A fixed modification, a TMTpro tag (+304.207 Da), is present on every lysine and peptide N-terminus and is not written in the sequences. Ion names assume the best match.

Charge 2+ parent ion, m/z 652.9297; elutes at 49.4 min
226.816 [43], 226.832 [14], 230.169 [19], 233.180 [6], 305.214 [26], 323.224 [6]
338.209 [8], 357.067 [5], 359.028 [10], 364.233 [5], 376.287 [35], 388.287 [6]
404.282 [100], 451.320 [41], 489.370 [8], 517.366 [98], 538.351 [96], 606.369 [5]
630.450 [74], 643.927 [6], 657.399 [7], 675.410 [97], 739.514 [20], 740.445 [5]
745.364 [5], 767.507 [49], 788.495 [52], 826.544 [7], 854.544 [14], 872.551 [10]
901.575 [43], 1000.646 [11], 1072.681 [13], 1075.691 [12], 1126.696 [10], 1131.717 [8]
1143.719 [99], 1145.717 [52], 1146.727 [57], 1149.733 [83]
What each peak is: nothing assigned
Suggested sequence: none found

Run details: The sample was digested using trypsin. Instrument: Orbitrap Fusion Lumos.